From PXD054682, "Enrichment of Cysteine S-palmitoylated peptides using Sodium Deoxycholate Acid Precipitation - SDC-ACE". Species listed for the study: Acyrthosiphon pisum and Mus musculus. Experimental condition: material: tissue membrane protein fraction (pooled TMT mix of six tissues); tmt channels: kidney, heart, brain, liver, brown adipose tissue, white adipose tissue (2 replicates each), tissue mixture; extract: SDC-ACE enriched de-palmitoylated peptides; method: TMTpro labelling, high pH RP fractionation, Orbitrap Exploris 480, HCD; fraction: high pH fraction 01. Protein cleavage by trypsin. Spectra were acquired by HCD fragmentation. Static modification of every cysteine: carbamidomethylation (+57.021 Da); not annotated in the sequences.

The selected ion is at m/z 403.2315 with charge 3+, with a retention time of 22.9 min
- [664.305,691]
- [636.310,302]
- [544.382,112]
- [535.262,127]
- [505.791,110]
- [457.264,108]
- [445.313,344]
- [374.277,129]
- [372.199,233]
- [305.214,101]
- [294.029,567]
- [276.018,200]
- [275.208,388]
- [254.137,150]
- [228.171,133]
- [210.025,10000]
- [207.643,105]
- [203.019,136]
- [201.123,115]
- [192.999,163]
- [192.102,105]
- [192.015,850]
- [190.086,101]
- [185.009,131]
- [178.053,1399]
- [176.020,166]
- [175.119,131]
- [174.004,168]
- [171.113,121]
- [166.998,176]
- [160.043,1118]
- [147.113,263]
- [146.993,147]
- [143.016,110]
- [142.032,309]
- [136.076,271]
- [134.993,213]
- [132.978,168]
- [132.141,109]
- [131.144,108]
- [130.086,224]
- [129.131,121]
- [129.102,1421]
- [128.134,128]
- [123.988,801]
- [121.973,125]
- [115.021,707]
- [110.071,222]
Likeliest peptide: SQRYEVAVKK 90%
PTMs: none; Chemical formula: C53H90N16O16; Monoisotopic mass: 1206.6721 Da; Precursor mass error: +0.5 ppm; Matched intensity: 19%; Backbone bonds with an ion: 7 of 9; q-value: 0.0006; Precursor neutral mass: 1206.673 Da
Labelled peaks: y(1)-H2O (129.102); y(1)-NH3 (130.086); Y immonium (136.076); y(1) (147.113); y(2) (275.208); b(3) (372.199); y(3) (374.277); y(4) (445.313); b(4) (535.262); y(5) (544.382); a(5) (636.310); b(5) (664.305)